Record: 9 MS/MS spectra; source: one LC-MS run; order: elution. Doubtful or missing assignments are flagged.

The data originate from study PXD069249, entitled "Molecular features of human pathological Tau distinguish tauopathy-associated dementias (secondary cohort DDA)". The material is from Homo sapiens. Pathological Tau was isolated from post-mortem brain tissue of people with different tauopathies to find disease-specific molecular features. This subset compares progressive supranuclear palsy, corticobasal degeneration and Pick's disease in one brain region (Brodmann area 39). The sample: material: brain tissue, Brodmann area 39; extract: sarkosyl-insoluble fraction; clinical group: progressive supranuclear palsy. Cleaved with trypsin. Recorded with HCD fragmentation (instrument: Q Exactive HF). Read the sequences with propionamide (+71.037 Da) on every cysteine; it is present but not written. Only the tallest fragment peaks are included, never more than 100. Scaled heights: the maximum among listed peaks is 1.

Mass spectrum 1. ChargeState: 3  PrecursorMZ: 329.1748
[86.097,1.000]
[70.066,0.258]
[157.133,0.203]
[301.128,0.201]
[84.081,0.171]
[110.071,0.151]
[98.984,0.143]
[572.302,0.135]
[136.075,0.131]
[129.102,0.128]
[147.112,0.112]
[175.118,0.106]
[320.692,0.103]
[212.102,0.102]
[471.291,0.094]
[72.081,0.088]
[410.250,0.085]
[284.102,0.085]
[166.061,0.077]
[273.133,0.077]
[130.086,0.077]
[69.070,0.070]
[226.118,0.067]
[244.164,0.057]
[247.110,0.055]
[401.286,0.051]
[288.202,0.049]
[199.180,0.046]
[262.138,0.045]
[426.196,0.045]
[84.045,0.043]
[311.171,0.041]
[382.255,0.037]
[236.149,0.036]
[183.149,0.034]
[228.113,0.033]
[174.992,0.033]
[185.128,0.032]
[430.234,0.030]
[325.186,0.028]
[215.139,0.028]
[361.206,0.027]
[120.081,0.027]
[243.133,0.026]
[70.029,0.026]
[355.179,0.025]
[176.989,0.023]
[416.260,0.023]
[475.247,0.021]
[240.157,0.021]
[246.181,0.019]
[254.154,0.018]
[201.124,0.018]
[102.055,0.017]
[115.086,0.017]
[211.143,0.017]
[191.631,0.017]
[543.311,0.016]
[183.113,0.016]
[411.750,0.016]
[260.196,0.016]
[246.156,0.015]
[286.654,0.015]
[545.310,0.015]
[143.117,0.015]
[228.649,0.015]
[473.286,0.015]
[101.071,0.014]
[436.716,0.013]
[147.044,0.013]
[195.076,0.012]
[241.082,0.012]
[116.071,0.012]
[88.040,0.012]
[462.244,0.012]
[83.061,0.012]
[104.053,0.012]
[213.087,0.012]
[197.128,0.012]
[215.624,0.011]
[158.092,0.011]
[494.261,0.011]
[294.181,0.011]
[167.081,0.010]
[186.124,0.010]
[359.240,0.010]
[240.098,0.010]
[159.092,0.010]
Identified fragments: 147.11: y1 +K, 262.14: y2 +D, 361.21: y3 +V, 475.25: y4 +N, 572.30: y5 +P, 286.65: y5(2+), 355.18: y6(2+) +H, 436.72: y7(2+) +Y, 129.10: y1-18, 130.09: y1-17, 212.10: internal-PN, 273.13: internal-YH-28, 301.13: internal-YH, 311.17: internal-PNV, 426.20: internal-PNVD, 70.07: imm(P), 72.08: imm(V), 84.08: imm(K-17), 86.10: imm(L/I), 88.04: imm(D), 110.07: imm(H), 136.08: imm(Y)
Sequences that fit:
1. IYHPNVDK (prob. 99%)

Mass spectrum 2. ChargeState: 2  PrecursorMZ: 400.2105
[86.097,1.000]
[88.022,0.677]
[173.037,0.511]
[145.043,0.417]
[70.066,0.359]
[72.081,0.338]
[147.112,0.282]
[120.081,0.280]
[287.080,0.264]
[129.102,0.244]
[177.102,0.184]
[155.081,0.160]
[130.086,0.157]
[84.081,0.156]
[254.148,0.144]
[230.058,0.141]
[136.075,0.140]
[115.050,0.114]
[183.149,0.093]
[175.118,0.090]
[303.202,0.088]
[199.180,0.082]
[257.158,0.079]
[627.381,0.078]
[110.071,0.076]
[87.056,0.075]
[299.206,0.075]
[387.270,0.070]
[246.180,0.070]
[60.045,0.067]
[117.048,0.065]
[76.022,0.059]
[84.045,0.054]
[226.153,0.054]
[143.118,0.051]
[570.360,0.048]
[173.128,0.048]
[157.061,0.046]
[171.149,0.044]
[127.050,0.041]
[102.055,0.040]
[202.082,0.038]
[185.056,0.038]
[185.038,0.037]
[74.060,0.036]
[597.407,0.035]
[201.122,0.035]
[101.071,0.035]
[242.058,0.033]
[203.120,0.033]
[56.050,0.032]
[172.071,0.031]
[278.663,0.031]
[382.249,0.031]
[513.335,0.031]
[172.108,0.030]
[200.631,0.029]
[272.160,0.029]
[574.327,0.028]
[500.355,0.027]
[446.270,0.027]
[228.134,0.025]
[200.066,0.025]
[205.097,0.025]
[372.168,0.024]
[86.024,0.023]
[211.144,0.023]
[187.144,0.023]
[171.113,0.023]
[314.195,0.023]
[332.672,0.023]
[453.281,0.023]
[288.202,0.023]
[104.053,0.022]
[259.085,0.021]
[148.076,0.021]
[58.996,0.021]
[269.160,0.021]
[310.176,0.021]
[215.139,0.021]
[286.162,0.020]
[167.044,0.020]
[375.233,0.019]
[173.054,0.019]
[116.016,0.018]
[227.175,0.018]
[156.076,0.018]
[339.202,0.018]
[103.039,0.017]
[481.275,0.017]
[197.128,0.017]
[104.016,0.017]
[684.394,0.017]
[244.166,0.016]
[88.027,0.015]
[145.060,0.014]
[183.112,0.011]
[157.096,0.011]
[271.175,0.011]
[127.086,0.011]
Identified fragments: 147.11: y1 +K, 244.17: y2 +P, 228.13: b2 +NL, 129.10: y1-18, 130.09: y1-17, 226.15: y2-18, 87.06: a1, 70.07: imm(P), 84.08: imm(K-17), 86.10: imm(L/I)
Sequences that fit:
1. NLPGCPK (prob. 60%)

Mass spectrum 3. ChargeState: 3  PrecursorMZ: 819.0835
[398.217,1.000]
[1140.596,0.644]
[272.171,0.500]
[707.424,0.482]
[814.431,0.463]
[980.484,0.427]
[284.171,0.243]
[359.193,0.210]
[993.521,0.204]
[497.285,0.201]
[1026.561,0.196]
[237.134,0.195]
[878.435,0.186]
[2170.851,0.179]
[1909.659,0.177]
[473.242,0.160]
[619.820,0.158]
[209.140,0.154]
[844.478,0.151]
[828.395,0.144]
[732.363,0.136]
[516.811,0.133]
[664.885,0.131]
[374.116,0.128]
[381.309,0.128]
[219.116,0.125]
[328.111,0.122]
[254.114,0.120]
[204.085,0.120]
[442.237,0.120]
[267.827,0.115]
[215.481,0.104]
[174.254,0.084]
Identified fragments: 284.17: y2 +HK, 707.42: y6, 844.48: y7 +H, 664.89: y11(2+), 814.43: y14(2+) +PSD, 732.36: y19(3+), 398.22: b3 +LFH, 497.29: b4 +V, 828.40: b7 +SED
Sequences that fit:
1. LFHVSEDPSDLNEKHPNLVHK (prob. 90%)

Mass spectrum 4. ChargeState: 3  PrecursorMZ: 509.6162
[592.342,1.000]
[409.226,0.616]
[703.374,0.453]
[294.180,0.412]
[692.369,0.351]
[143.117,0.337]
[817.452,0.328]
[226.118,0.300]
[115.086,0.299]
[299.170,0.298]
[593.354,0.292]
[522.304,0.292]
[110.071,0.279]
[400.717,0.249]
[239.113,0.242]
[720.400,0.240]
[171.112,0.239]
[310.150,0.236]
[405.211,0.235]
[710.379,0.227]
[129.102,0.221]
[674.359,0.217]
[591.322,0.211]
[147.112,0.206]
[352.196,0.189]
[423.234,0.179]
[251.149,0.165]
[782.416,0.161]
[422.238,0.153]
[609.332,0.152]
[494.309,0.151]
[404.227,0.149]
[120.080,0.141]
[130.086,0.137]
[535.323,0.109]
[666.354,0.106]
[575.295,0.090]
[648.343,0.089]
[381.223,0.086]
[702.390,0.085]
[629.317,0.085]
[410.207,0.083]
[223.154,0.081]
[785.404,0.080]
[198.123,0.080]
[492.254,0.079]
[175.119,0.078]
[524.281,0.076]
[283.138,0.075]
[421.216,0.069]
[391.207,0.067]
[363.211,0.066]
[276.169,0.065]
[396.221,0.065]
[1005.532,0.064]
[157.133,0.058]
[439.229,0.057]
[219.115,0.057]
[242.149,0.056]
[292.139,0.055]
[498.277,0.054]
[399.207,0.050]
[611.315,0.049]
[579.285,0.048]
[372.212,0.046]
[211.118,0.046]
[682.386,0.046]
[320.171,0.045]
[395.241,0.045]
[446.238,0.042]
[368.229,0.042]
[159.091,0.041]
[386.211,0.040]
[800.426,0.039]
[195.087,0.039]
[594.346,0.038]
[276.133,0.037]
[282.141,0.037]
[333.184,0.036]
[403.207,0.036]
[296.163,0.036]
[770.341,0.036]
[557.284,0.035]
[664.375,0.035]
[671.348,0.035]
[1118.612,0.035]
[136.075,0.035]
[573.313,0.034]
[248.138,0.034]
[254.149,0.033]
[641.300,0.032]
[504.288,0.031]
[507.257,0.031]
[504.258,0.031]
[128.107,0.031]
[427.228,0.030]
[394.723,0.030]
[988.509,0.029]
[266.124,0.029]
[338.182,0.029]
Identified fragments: 147.11: y1 +K, 294.18: y2 +F, 422.24: y3 +Q, 535.32: y4 +L, 592.34: y5 +G, 720.40: y6 +Q, 817.45: y7 +P, 1005.53: y9 +ST, 1118.61: y10 +L, 171.11: b2 +VA, 522.30: b5 +THL, 609.33: b6 +S, 710.38: b7 +T, 129.10: y1-18, 130.09: y1-17, 276.17: y2-18, 404.23: y3-18, 405.21: y3-17, 703.37: y6-17, 800.43: y7-17, 400.72: y7-17(2+), 988.51: y9-17, 254.15: b3-18, 391.21: b4-18, 504.29: b5-18, 591.32: b6-18, 296.16: b6-18(2+), 692.37: b7-18, 143.12: a2, 494.31: a5, 682.39: a7, 198.12: internal-PQ-28, 211.12: internal-TH-28, 223.15: internal-HL-28, 226.12: internal-PQ, 239.11: internal-TH, 242.15: internal-LQ, 248.14: internal-QF-28, 251.15: internal-HL, 276.13: internal-QF, 283.14: internal-PQG, 292.14: internal-ATH-18, 299.17: internal-QGL, 310.15: internal-ATH, 320.17: internal-HLS-18, 338.18: internal-HLS, 352.20: internal-THL, 396.22: internal-PQGL, 423.23: internal-ATHL, 427.23: internal-QGLQ, 439.23: internal-THLS, 446.24: internal-GLQF, 524.28: internal-PQGLQ, 671.35: internal-PQGLQF, 110.07: imm(H), 120.08: imm(F)
Sequences that fit:
1. VATHLSTPQGLQFK (prob. 99%)
Further peaks fit a co-eluting peptide: LAQANGWGVMVSHR, 3+, precursor 509.26. Ions: 175.12: y1, 399.21: y3, 498.28: y4, 629.32: y5, 785.40: y7

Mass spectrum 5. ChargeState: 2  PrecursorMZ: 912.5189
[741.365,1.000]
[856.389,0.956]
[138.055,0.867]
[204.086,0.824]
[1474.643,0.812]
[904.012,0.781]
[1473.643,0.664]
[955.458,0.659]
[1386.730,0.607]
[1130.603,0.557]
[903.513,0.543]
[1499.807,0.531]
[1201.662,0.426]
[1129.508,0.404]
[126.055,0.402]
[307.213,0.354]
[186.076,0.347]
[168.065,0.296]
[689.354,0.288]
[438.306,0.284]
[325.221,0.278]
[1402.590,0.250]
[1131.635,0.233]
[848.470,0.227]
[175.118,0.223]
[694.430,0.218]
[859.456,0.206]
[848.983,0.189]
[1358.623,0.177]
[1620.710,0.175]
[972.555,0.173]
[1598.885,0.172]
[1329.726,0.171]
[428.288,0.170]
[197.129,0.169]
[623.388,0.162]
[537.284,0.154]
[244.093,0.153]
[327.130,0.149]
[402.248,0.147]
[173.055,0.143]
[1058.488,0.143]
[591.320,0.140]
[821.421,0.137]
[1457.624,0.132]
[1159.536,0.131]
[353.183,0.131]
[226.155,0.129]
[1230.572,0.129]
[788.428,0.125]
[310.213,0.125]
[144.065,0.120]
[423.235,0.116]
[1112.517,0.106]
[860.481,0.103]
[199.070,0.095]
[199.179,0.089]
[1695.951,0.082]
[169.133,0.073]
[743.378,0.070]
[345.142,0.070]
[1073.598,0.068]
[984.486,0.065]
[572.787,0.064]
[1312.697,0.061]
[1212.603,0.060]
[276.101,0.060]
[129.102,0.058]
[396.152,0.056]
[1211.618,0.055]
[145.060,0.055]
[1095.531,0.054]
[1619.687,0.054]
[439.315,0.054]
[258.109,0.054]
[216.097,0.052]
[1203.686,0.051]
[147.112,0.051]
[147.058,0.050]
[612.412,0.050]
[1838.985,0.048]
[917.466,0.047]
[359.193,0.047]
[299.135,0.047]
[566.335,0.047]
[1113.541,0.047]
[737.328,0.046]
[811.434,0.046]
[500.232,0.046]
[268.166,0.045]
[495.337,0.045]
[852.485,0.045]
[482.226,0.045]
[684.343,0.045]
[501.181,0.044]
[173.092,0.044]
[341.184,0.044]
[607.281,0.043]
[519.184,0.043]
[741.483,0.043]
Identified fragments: 175.12: y1 +R, 402.25: y4 +GGL, 689.35: y7 +GTE, 788.43: y8 +V, 859.46: y9 +A, 972.56: y10 +L, 1073.60: y11 +T, 1130.60: y12 +G, 1201.66: y13 +A, 1329.73: y14 +Q, 1386.73: y15 +G, 1499.81: y16 +L, 1598.89: y17 +V, 1695.95: y18 +P, 848.47: y18(2+), 226.16: b2 +KP, 325.22: b3 +V, 438.31: b4 +L, 495.34: b5 +G, 623.39: b6 +Q, 694.43: b7 +A, 852.49: b9 +GT, 1312.70: y14-17, 307.21: b3-18, 903.51: parent-18(2+), 904.01: parent-17(2+), 244.09: internal-EGG, 310.21: internal-PVL, 345.14: internal-GTEG
Sequences that fit:
1. KPVLGQAGTLAVGTEGGLR (prob. 99%)

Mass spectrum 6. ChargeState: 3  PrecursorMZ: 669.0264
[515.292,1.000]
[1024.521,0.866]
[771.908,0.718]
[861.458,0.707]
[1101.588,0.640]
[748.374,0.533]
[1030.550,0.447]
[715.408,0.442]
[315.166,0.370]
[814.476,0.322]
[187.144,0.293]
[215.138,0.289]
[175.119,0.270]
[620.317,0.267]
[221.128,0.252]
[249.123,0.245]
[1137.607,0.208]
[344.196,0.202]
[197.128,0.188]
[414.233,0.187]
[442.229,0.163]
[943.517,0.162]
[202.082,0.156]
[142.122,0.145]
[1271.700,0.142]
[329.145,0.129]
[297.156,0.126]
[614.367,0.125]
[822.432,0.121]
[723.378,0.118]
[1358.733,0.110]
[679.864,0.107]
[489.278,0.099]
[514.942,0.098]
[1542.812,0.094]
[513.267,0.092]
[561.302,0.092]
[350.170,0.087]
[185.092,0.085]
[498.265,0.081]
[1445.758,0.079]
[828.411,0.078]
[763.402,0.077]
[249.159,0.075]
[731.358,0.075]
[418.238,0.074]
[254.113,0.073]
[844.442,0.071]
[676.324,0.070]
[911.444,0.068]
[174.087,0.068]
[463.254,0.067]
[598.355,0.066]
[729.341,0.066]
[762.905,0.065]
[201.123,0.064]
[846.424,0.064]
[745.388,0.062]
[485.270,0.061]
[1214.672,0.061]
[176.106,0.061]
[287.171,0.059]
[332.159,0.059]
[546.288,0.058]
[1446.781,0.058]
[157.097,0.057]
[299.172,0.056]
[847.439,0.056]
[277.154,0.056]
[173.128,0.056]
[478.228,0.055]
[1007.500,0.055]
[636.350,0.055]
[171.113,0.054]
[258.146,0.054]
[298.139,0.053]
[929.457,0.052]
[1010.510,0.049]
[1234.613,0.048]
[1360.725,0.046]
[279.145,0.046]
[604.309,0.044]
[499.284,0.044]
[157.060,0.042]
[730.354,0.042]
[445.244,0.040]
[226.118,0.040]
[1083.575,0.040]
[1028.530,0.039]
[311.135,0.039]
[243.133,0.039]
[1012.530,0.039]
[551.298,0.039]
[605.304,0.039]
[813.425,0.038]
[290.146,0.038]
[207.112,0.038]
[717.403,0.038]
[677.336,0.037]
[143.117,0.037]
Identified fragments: 175.12: y1 +R, 290.15: y2 +D, 418.24: y3 +K, 515.29: y4 +P, 258.15: y4(2+), 614.37: y5 +V, 715.41: y6 +T, 814.48: y7 +V, 943.52: y8 +E, 1030.55: y9 +S, 1101.59: y10 +A, 551.30: y10(2+), 1214.67: y11 +I, 1271.70: y12 +G, 636.35: y12(2+), 1358.73: y13 +S, 679.86: y13(2+), 1445.76: y14 +S, 723.38: y14(2+), 1542.81: y15 +P, 771.91: y15(2+), 822.43: y16(2+) +T, 215.14: b2 +IT, 463.25: b4 +FT, 498.27: y4-17, 299.17: y5-17(2+), 1083.58: y10-18, 762.91: y15-18(2+), 763.40: y15-17(2+), 813.43: y16-18(2+), 197.13: b2-18, 344.20: b3-18, 445.24: b4-18, 187.14: a2, 143.12: internal-GI-28, 157.10: internal-PS-28, 171.11: internal-GI, 173.13: internal-VT-28, 185.09: internal-PS, 201.12: internal-VT, 221.13: internal-TF-28, 249.12: internal-TF, 329.15: internal-PSSG, 332.16: internal-TFT-18, 350.17: internal-TFT, 442.23: internal-PSSGI, 513.27: internal-PSSGIA
Sequences that fit:
1. ITFTPSSGIASEVTVPKDR (prob. 99%)
Further peaks fit a co-eluting peptide: NSLYLQMNSLR, 2+, precursor 669.84. Ions: 202.08: b2, 315.17: b3, 478.23: b4, 489.28: y4, 620.32: y5, 748.37: y6, 861.46: y7, 1024.52: y8, 1137.61: y9

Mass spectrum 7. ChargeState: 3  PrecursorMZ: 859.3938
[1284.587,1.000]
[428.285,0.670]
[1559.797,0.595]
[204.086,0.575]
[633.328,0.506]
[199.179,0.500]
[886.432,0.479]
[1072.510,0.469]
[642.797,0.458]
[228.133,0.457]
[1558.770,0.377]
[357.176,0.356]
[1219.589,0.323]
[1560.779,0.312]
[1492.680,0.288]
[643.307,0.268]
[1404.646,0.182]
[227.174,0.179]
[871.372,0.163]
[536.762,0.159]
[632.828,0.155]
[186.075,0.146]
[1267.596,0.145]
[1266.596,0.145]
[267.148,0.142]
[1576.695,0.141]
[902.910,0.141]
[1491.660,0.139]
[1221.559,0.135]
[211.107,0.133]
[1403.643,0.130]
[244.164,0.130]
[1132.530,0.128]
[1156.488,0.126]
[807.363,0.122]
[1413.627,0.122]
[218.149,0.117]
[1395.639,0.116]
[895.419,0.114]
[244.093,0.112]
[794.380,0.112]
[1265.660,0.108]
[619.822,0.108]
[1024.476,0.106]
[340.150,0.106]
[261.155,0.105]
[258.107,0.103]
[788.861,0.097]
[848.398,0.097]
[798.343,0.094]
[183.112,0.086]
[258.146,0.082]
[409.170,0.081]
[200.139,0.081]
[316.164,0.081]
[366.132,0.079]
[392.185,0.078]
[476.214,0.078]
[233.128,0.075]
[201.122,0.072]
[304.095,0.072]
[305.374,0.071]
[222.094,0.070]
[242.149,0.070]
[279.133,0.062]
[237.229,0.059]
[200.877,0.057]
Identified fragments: 261.16: y2 +NK, 886.43: y8, 1072.51: y9 +W, 536.76: y9(2+), 1284.59: y11 +PD, 642.80: y11(2+), 1413.63: y12 +E, 1576.70: y13 +Y, 788.86: y13(2+), 902.91: y15(2+) +EV, 228.13: b2 +LN, 357.18: b3 +E, 1266.60: y11-18, 1395.64: y12-18, 211.11: b2-17, 340.15: b3-17, 200.14: a2, 1267.60: y11-18 iso1
Sequences that fit:
1. LNECLQEVYEPDWPGRDEANK (prob. 90%)

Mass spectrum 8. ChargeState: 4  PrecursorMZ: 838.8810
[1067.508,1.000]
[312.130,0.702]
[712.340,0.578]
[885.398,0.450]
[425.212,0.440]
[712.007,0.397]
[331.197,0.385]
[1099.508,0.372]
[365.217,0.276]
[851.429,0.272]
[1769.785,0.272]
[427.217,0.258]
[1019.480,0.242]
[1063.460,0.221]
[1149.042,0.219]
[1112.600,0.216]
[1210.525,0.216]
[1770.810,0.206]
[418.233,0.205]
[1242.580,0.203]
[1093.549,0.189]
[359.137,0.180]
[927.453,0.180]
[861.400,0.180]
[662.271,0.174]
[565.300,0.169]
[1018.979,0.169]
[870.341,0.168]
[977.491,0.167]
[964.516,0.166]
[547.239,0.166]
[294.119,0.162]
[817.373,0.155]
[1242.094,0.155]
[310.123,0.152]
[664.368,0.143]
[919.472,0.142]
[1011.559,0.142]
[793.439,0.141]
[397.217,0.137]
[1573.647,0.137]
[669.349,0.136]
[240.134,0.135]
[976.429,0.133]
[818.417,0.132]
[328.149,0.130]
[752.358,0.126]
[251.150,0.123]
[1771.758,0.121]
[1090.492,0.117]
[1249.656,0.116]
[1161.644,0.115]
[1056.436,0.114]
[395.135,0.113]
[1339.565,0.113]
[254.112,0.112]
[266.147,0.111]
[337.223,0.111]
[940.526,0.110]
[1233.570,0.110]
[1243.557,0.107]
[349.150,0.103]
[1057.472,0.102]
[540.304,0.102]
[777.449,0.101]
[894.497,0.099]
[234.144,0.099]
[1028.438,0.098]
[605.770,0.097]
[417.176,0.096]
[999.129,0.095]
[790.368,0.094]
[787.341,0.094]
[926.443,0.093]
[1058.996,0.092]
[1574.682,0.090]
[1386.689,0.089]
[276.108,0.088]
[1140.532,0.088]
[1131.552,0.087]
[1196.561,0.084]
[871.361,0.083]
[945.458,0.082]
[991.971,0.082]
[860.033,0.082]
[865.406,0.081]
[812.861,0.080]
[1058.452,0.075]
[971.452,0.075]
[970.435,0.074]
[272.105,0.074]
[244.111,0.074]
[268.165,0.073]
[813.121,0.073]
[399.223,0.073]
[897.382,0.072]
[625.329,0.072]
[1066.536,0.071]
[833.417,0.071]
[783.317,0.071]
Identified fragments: 234.14: y2 +SK, 331.20: y3 +P, 418.23: y4 +S, 565.30: y5 +F, 664.37: y6 +V, 777.45: y7 +L, 940.53: y8 +Y, 1011.56: y9 +A, 1112.60: y10 +T, 1249.66: y11 +H, 625.33: y11(2+), 1386.69: y12 +H, 1099.51: y19(2+), 1149.04: y20(2+) +V, 1242.09: y21(2+) +W, 359.14: b3 +SPC, 870.34: b7, 1056.44: b8 +W, 1090.49: y19-18(2+), 1140.53: y20-17(2+), 1233.57: y21-17(2+), 349.15: internal-GYQ, 395.14: internal-CYG, 783.32: internal-PCYGYQ
Sequences that fit:
1. SPCYGYQWVSEEHEEAHHTAYLVFSPSK (prob. 99%)

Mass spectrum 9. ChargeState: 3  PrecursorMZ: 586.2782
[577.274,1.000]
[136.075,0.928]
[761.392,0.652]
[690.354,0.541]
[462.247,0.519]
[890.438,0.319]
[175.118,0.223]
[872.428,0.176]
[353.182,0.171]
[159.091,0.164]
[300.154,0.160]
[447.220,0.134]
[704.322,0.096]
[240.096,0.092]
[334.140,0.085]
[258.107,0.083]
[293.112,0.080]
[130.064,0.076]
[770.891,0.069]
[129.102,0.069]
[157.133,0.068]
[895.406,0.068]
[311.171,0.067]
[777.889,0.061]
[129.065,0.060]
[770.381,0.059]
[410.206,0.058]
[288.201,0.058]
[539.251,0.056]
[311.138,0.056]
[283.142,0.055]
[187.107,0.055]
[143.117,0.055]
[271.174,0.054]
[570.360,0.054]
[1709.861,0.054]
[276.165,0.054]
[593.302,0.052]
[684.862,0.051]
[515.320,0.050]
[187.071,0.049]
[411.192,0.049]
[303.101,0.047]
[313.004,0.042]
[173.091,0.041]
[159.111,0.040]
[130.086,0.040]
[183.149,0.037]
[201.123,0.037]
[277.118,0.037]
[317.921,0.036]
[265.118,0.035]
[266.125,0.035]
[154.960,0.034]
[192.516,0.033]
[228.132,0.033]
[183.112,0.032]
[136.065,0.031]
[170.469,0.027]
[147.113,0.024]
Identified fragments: 175.12: y1 +R, 288.20: y2 +L, 462.25: y3 +C, 577.27: y4 +D, 690.35: y5 +L, 761.39: y6 +A, 890.44: y7 +E, 258.11: b2 +EQ, 704.32: b6, 271.17: y2-17, 872.43: y7-18, 240.10: b2-18, 353.18: b3-18, 187.07: internal-GE, 265.12: internal-YE-28, 277.12: internal-EF, 283.14: internal-FY-28, 293.11: internal-YE, 300.15: internal-LGE, 311.14: internal-FY, 334.14: internal-GEF, 447.22: internal-LGEF, 136.08: imm(Y)
Sequences that fit:
1. EQLGEFYEALDCLR (prob. 99%)